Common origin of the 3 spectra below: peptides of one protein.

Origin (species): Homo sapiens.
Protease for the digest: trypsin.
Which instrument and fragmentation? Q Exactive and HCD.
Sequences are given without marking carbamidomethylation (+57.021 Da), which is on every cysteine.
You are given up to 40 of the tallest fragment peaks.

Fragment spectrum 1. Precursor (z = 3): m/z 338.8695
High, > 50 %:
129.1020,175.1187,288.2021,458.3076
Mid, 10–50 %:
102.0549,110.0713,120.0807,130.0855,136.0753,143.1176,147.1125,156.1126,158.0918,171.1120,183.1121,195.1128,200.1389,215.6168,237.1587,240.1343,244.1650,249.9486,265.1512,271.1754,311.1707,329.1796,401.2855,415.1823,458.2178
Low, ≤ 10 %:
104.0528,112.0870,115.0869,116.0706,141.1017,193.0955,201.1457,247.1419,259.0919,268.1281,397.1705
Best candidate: AKEEVGLLR
P(correct): 0.99
Close rivals: n/a
Ions assigned: 175.1187 -> y1, 288.2021 -> y2, 401.2855 -> y3, 201.1457 -> y3^2, 458.3076 -> y4, 200.1389 -> b2, 329.1796 -> b3, 458.2178 -> b4, 158.0918 -> y1-NH3, 271.1754 -> y2-NH3, 183.1121 -> b2-NH3, 311.1707 -> b3-H2O, 143.1176 -> int(GL-CO), 171.1120 -> int(GL), 259.0919 -> int(EE), 415.1823 -> int(EEVG), 102.0549 -> Imm-E, 112.0870 -> Imm-R-NH3

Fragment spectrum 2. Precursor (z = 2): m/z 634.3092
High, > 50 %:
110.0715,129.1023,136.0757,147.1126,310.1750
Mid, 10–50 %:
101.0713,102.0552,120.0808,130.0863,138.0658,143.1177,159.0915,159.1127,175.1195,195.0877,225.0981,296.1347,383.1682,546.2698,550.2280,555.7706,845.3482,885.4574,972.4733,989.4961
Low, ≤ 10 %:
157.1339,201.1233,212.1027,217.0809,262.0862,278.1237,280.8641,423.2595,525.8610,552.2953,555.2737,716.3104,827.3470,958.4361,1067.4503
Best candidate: TGHSFWEIYK
P(correct): 0.99
Close rivals: n/a
Ions assigned: 147.1126 -> y1, 310.1750 -> y2, 423.2595 -> y3, 552.2953 -> y4, 885.4574 -> y6, 972.4733 -> y7, 555.2737 -> y8^2, 296.1347 -> b3, 383.1682 -> b4, 716.3104 -> b6, 845.3482 -> b7, 958.4361 -> b8, 129.1023 -> y1-H2O, 130.0863 -> y1-NH3, 546.2698 -> y8-H2O^2, 278.1237 -> b3-H2O, 827.3470 -> b7-H2O, 195.0877 -> int(GH), 225.0981 -> int(HS), 550.2280 -> int(SFWE), 102.0552 -> Imm-E, 110.0715 -> Imm-H, 120.0808 -> Imm-F, 136.0757 -> Imm-Y, 159.0915 -> Imm-W, 555.7706 -> y8^2 iso1

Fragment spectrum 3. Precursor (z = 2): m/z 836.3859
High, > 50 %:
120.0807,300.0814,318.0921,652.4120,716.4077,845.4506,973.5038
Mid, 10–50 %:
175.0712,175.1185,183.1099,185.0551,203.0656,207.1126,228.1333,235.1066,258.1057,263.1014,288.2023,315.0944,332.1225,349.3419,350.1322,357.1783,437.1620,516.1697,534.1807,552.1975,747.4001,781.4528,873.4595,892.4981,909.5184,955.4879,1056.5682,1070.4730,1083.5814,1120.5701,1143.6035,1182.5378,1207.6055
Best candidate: DSDFSFQEPIM[Oxidation]ALR
P(correct): 0.99
Close rivals: n/a
Ions assigned: 175.1185 -> y1, 288.2023 -> y2, 716.4077 -> y6, 845.4506 -> y7, 973.5038 -> y8, 1120.5701 -> y9, 1207.6055 -> y10, 203.0656 -> b2, 318.0921 -> b3, 552.1975 -> b5, 652.4120 -> y6-CH4SO, 781.4528 -> y7-CH4SO, 955.4879 -> y8-H2O, 1143.6035 -> y10-CH4SO, 185.0551 -> b2-H2O, 300.0814 -> b3-H2O, 534.1807 -> b5-H2O, 175.0712 -> a2, 207.1126 -> int(FS-CO), 235.1066 -> int(FS), 258.1057 -> int(QE), 263.1014 -> int(DF), 332.1225 -> int(SDF-H2O), 350.1322 -> int(SDF), 437.1620 -> int(SDFS), 120.0807 -> Imm-F

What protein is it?
Serine-protein kinase ATM (ATM, Q13315).